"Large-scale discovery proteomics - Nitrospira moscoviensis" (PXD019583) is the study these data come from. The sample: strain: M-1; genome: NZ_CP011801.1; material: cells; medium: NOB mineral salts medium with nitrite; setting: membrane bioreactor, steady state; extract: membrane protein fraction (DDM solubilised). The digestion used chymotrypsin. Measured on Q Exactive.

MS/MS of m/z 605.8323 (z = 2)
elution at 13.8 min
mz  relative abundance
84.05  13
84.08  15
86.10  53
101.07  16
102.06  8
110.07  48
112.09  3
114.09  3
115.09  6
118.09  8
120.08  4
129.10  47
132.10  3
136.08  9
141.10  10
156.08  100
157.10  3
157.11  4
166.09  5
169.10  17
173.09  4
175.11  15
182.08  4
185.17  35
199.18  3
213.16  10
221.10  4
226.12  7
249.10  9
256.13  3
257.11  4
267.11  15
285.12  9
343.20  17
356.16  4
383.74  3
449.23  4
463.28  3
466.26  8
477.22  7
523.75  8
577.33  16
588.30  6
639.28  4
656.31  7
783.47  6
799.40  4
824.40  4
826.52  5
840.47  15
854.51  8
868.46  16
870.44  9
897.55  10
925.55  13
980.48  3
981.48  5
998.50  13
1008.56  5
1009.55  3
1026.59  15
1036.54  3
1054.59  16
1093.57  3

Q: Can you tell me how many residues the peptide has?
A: Residues: 13.

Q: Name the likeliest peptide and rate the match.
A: LVQADRGGAPAGV, probability 0.99

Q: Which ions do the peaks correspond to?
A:
| m/z | ion |
|---|---|
| 84.05 | immonium Q-NH3 |
| 86.10 | immonium L/I |
| 101.07 | immonium Q |
| 112.09 | immonium R-NH3 |
| 118.09 | y1+ |
| 157.10 | y2-H2O+ |
| 175.11 | y2+ |
| 185.17 | a2+ |
| 213.16 | b2+ |
| 226.12 | internal-GAP |
| 343.20 | y4+ |
| 799.40 | y9+ |
| 840.47 | a9+ |
| 868.46 | b9+ |
| 870.44 | y10+ |
| 981.48 | y11-NH3+ |
| 998.50 | y11+ |
| 1093.57 | b12+ |